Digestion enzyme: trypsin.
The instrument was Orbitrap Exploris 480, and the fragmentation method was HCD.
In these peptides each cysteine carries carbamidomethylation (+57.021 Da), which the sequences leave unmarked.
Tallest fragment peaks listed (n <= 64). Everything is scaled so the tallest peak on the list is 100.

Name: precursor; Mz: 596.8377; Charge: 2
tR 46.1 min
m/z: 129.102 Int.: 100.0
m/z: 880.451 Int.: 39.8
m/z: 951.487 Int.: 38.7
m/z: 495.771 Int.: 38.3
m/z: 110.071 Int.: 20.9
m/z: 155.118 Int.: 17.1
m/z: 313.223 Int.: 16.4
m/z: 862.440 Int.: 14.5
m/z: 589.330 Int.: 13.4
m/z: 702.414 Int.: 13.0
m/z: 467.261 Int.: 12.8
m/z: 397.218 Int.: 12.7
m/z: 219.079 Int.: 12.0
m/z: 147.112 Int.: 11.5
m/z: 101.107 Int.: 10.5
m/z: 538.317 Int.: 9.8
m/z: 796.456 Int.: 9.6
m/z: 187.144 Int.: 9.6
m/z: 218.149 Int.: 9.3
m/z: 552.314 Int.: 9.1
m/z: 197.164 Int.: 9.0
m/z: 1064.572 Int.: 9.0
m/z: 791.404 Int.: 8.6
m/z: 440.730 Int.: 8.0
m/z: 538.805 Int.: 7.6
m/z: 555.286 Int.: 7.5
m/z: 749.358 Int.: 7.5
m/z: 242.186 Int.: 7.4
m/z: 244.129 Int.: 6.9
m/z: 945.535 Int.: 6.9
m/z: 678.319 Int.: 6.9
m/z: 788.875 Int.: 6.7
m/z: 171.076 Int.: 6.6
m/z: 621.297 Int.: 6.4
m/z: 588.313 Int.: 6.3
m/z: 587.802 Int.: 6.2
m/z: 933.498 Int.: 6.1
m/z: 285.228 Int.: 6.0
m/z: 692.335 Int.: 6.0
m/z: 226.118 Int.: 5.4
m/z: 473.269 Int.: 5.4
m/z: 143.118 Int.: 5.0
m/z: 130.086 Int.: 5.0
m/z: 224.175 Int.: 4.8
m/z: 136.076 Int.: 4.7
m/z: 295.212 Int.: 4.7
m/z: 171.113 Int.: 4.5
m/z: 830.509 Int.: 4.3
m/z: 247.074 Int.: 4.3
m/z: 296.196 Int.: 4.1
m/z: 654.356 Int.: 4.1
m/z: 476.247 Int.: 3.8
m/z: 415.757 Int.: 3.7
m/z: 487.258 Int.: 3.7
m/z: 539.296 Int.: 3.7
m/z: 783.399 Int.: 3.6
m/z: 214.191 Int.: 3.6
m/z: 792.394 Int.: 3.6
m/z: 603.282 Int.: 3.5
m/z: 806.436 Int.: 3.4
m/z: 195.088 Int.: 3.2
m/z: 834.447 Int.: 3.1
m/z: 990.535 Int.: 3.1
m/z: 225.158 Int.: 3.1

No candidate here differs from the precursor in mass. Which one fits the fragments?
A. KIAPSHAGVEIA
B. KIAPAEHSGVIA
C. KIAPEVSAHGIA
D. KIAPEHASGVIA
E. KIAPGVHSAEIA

The answer is C. Matching the b and y ions to the spectrum gives 11 for A, 12 for B, 16 for C, 13 for D and 11 for E.

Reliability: 0.99
Assignments:
| m/z | ion |
|---|---|
| 880.451 | y9 |
| 951.487 | y10 |
| 495.771 | b10^2 |
| 110.071 | imm H |
| 313.223 | b3 |
| 862.440 | y9-H2O |
| 467.261 | b9^2 |
| 397.218 | y4 |
| 101.107 | a1 |
| 796.456 | b8 |
| 552.314 | b11^2 |
| 1064.572 | y11 |
| 440.730 | y9^2 |
| 555.286 | y6 |
| 242.186 | b2 |
| 621.297 | internal PEVSAH |
| 285.228 | a3 |
| 143.118 | internal GI-CO |
| 224.175 | b2-H2O |
| 295.212 | b3-H2O |
| 171.113 | internal GI |
| 296.196 | b3-NH3 |
| 654.356 | y7 |
| 476.247 | y10^2 |
| 487.258 | b10-NH3^2 |
| 783.399 | y8 |
| 214.191 | a2 |
| 195.088 | internal HG |
| 990.535 | b10 |
| 225.158 | b2-NH3 |
Likely also present: DMDKLSNGLAK, 2+, precursor 596.30. Ions: y1 147.112, y2 218.149, b2 247.074, y6 589.330, b5 603.282, y7 702.414, y8 830.509, y9 945.535